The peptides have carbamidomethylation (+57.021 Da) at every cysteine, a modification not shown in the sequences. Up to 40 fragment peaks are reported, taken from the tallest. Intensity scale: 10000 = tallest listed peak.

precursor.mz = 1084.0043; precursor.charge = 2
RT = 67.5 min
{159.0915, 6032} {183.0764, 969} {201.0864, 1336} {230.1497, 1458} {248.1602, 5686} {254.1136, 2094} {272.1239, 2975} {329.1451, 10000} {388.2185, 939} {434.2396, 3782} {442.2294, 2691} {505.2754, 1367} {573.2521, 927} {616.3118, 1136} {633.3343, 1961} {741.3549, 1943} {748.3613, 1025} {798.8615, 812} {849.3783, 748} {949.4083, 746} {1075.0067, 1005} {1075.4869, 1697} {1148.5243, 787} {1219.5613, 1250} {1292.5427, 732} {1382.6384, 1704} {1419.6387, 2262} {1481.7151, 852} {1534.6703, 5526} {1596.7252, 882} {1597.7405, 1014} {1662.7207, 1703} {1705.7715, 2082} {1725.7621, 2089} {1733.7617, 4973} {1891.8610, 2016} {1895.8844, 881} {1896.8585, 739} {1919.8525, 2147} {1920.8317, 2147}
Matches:
1. (ac)-ASAGIEDVYAREDDQAWTK: very high, 99%
Molecular formula: C93H139N25O35; Calculated monoisotopic mass: 2165.9865 Da; Share of listed intensity explained: 88%
Fragment ions: 159.09: imm(W), 183.08: b2-H2O, 201.09: b2, 230.15: y2-H2O, 248.16: y2, 254.11: b3-H2O, 272.12: b3, 329.15: b4, 434.24: y3, 442.23: b5, 505.28: y4, 616.31: y5-NH3, 633.33: y5, 741.35: y12^2, 748.36: y6, 798.86: y13^2, 1075.49: p-NH3^2, 1148.52: y9, 1219.56: y10, 1382.64: y11, 1419.64: b13, 1481.72: y12, 1534.67: b14, 1596.73: y13, 1597.74: y13 isotope, 1662.72: b15, 1705.77: a16, 1725.76: y14, 1733.76: b16, 1895.88: y16, 1919.85: b17

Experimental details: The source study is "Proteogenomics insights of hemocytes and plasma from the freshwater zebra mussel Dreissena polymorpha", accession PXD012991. Sampled organism(s): Dreissena polymorpha. The protein sample was treated with trypsin for digestion. The mass spectrometer used for acquisition was Q Exactive.